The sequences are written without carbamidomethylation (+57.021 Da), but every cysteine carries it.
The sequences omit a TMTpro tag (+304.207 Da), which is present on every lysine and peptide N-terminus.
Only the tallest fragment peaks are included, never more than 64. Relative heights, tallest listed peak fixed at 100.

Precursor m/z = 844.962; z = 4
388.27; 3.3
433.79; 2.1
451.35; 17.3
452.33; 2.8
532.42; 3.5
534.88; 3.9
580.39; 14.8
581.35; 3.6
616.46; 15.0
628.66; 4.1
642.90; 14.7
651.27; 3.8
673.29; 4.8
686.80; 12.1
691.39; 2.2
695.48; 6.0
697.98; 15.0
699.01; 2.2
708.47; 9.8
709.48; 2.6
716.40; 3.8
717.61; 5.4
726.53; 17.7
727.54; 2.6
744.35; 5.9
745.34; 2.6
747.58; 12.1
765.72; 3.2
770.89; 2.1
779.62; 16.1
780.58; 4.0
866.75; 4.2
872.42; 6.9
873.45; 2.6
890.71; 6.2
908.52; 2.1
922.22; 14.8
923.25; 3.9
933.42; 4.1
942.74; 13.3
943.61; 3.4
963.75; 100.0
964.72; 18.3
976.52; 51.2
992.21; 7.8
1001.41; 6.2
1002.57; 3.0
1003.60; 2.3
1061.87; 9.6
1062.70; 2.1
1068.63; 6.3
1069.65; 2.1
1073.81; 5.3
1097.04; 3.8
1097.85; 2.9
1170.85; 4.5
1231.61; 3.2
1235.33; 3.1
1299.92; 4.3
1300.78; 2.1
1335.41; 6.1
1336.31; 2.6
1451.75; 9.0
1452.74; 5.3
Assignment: VVLYSSDYYVKPVAM[Oxidation]EEAQEK
Assignment confidence: confident
Competing matches: none found
Modified residues: oxidation on M15
Elemental formula: C135[13C]21H245N27[15N]6O46S
Theoretical neutral mass: 3375.8094 Da
Intensity explained: 65%
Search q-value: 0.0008
Protein match: S-arrestin (SAG, P10523)
Residues: 251-271
Organism: Homo sapiens
Neutral mass: 3375.819 Da
Cleavage: one end was not made by the enzyme
Order taken from the database: V1-L3, Y4-D7, P12-V13, A14-M15, E17-A18
Labelled peaks:
* 451.35 = y1
* 452.33 = y1 M+1
* 580.39 = y2
* 581.35 = y2 M+1
* 616.46 = b3
* 691.39 = y3-NH3
* 697.98 = b9++
* 708.47 = y3
* 709.48 = y3 M+1
* 726.53 = y10++
* 747.58 = b10++
* 779.62 = b4 or y4
* 908.52 = y5
* 942.74 = y11++
* 963.75 = b11++
* 976.52 = b20+++
* 1061.87 = b13++
* 1068.63 = b7
* 1069.65 = b7 M+1
* 1073.81 = y13++
* 1170.85 = b15++
* 1231.61 = b8
* 1235.33 = b16++
* 1335.41 = b18++
* 1451.75 = y10
* 1452.74 = y10 M+1

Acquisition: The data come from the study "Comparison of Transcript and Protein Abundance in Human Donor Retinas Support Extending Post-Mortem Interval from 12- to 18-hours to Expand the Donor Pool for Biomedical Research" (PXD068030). Origin (species): Homo sapiens. Sample conditions: material: retina (macular punch inferior to fovea); mixed in multiplex: post-mortem interval 12 h and 18 h, 7 donors; fraction: high pH fraction 30% acetonitrile. Digestion was done with trypsin. Measured on Orbitrap Eclipse (CID). Fragment tolerance: 0.5 m/z.